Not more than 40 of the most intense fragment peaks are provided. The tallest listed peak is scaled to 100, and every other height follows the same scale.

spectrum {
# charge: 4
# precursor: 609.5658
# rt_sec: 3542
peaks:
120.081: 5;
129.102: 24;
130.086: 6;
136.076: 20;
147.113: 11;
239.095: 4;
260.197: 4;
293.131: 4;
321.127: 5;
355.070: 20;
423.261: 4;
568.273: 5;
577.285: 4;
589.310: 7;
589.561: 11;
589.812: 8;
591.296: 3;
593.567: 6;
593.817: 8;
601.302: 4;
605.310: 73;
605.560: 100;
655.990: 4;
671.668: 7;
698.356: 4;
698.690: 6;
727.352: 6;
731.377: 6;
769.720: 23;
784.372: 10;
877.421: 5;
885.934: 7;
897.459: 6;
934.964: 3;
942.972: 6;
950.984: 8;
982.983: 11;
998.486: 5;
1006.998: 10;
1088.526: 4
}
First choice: KDVKPM(+15.99)SQQFRDFFIEYLK (90%)
Formula: C113H171N27O31S | Precursor error: -0.6 ppm | Intensity explained: 76% | Backbone bonds with an ion: 8 of 18 | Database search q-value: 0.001 | From protein: Zinc finger protein sdc-3 (sdc-3, P34706) | Residues: 2008-2026 | Species: Caenorhabditis elegans | Observed mass: 2434.234 Da | Stretches of unproven order: P5-F14, I15-E16
Annotation:
120.081: immonium F
129.102: y1-H2O
130.086: y1-NH3
136.076: immonium Y
147.113: y1
260.197: y2
423.261: y3
593.567: parent-CH4SO⁴⁺
593.817: parent-CH4SO⁴⁺ iso1
605.310: parent-NH3⁴⁺
605.560: parent-NH3⁴⁺ iso1
671.668: b16³⁺
698.356: y16³⁺
698.690: y16³⁺ iso1
731.377: y17³⁺
769.720: y18³⁺
877.421: b14-NH3²⁺
885.934: b14²⁺
950.984: y15-CH4SO²⁺
982.983: y15²⁺
998.486: b16-NH3²⁺
1006.998: b16²⁺
1088.526: b17²⁺

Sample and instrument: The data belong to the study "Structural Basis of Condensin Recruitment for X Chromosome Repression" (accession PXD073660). Sample organism: Caenorhabditis elegans. Conditions of this sample: treatment: BS3 cross-linking; dose: 0.5 mM BS3; extract: in-gel trypsin digest of cross-linked bands. enzyme=trypsin. The instrument in this experiment was Orbitrap Ascend.